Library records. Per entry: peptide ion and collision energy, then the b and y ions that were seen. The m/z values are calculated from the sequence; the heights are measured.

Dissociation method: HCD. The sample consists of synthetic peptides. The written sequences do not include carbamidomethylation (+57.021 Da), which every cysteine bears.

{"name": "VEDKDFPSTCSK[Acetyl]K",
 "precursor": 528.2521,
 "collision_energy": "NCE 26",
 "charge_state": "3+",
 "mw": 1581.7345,
 "mz": [147.113, 229.118, 282.644, 317.218, 333.168, 344.145, 367.671, 404.250, 416.198, 425.210, 459.714, 472.240, 498.745, 510.238, 564.281, 587.267, 620.306, 665.329, 677.819, 734.336, 742.340, 752.361, 849.413, 918.420, 996.482, 1019.468, 1111.509],
 "intensity": [5, 32, 9, 5, 16, 4, 5, 17, 19, 40, 6, 1, 3, 4, 51, 8, 12, 53, 100, 69, 85, 44, 32, 7, 7, 3, 8],
 "ann": ["y1", "b2", "y4^2", "y2", "y5^2", "b3", "b6^2", "y3", "b7^2", "y7^2", "b8^2", "b4", "y8^2", "b9^2", "y4", "b5", "y10^2", "y5", "y11^2", "b6", "y12^2", "y6", "y7", "b8", "y8", "b9", "y9"]}

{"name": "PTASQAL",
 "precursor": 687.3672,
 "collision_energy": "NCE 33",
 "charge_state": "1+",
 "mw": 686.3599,
 "mz": [132.102, 199.108, 203.139, 270.145, 331.198, 357.177, 418.230, 485.235, 556.273],
 "intensity": [26, 64, 7, 100, 20, 90, 12, 97, 87],
 "ann": ["y1", "b2", "y2", "b3", "y3", "b4", "y4", "b5", "b6"]}

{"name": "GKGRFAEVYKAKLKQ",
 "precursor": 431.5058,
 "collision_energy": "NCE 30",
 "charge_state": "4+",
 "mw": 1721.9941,
 "mz": [147.076, 186.124, 258.679, 275.171, 294.197, 309.180, 358.245, 373.701, 388.255, 399.246, 403.224, 423.235, 439.777, 445.923, 489.311, 494.293, 504.767, 513.300, 516.350, 526.316, 553.832, 555.998, 568.814, 587.388, 715.482, 724.922, 746.394, 845.463, 878.546, 1008.526],
 "intensity": [51, 9, 2, 14, 10, 4, 6, 15, 15, 6, 5, 26, 8, 4, 10, 2, 6, 100, 11, 18, 4, 4, 2, 25, 8, 4, 16, 14, 4, 6],
 "ann": ["y1", "b2", "y4^2", "y2", "y5^2", "b6^2", "y6^2", "b7^2", "y3", "b4", "b11^3", "b8^2", "y7^2", "b12^3", "y8^2", "y12^3", "b9^2", "y13^3", "y4", "b14^3", "y9^2", "y14^3", "b10^2", "y5", "y6", "b13^2", "b7", "b8", "y7", "b9"]}

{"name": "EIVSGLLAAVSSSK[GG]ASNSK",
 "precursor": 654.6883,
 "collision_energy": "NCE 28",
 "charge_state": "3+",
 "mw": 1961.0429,
 "mz": [147.113, 234.145, 243.134, 342.202, 348.188, 418.217, 435.220, 461.733, 505.249, 506.257, 554.783, 590.302, 625.820, 682.362, 738.904, 748.395, 767.415, 783.461, 810.931, 835.427, 860.465, 922.459, 1009.491, 1108.559, 1179.596, 1250.634, 1363.718],
 "intensity": [5, 7, 48, 9, 7, 3, 15, 4, 9, 18, 7, 18, 29, 47, 14, 9, 42, 4, 87, 17, 46, 33, 100, 46, 39, 31, 8],
 "ann": ["y1", "y2", "b2", "b3", "y3", "y7^2", "y4", "y8^2", "y9^2", "y5", "y10^2", "y11^2", "y12^2", "y13^2", "y14^2", "y6", "y15^2", "b8", "y16^2", "y7", "y17^2", "y8", "y9", "y10", "y11", "y12", "y13"]}

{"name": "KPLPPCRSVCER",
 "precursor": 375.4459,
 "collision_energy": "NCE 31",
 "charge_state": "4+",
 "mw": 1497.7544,
 "mz": [175.119, 226.155, 304.162, 339.239, 387.515, 403.701, 436.292, 464.192, 483.716, 532.242, 563.261, 580.769, 650.293],
 "intensity": [17, 11, 5, 51, 6, 6, 11, 8, 38, 100, 2, 7, 7],
 "ann": ["y1", "b2", "y2", "b3", "y9^3", "y6^2", "b4", "y3", "y7^2", "y8^2", "y4", "y9^2", "y5"]}

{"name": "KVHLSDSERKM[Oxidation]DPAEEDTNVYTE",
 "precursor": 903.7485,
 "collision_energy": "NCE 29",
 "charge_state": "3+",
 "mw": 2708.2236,
 "mz": [148.060, 228.171, 249.108, 365.230, 412.171, 478.314, 511.240, 526.778, 565.346, 680.373, 721.856, 805.901, 870.423, 896.447, 934.944, 992.457, 1042.981, 1100.003, 1116.466, 1149.537, 1231.069, 1442.706],
 "intensity": [21, 5, 100, 13, 27, 11, 3, 2, 3, 15, 37, 4, 16, 5, 12, 23, 10, 63, 3, 60, 16, 5],
 "ann": ["y1", "b2", "y2", "b3", "y3", "b4", "y4", "b9^2", "b5", "b6", "b12^2", "b14^2", "b15^2", "b8", "b16^2", "b17^2", "b18^2", "b19^2", "y19^2", "b20^2", "b21^2", "b12"]}

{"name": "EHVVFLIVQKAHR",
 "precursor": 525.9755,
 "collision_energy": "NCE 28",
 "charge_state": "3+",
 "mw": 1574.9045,
 "mz": [175.119, 233.126, 256.159, 267.109, 312.178, 320.188, 366.177, 369.722, 383.215, 419.745, 426.264, 465.246, 482.806, 511.310, 556.340, 605.875, 612.314, 639.369, 655.409, 725.398, 738.437, 838.482, 851.521, 964.605, 1111.673],
 "intensity": [20, 2, 2, 46, 10, 7, 24, 12, 24, 5, 10, 7, 12, 27, 41, 80, 10, 39, 100, 24, 29, 15, 10, 2, 5],
 "ann": ["y1", "b4^2", "y4^2", "b2", "y2", "y5^2", "b3", "y6^2", "y3", "b7^2", "y7^2", "b4", "y8^2", "y4", "y9^2", "y10^2", "b5", "y5", "y11^2", "b6", "y6", "b7", "y7", "y8", "y9"]}

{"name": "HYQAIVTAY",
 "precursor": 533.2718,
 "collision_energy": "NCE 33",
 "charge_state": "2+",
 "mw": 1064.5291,
 "mz": [182.081, 250.616, 253.118, 301.130, 307.158, 354.166, 356.692, 407.216, 429.188, 500.225, 613.309, 712.378, 813.425, 884.462],
 "intensity": [100, 2, 31, 20, 11, 5, 3, 10, 14, 78, 93, 32, 9, 6],
 "ann": ["y1", "b4^2", "y2", "b2", "b5^2", "y3", "b6^2", "b7^2", "b3", "b4", "b5", "b6", "b7", "b8"]}

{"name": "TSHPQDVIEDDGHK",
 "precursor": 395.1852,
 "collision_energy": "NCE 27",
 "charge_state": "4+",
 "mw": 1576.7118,
 "mz": [147.113, 171.100, 228.614, 271.796, 284.172, 286.127, 326.146, 333.646, 341.193, 350.648, 383.180, 407.190, 418.198, 456.220, 492.895, 514.238, 571.247, 626.794, 666.284, 700.290, 765.353, 813.374, 1027.469],
 "intensity": [9, 12, 18, 3, 11, 13, 15, 12, 26, 7, 11, 27, 9, 26, 16, 4, 66, 31, 44, 100, 33, 27, 5],
 "ann": ["y1", "y3^2", "y4^2", "y7^3", "y2", "y5^2", "b3", "b6^2", "y3", "y6^2", "b7^2", "y7^2", "y11^3", "y4", "y13^3", "y9^2", "y5", "y11^2", "b6", "y6", "b7", "y7", "y9"]}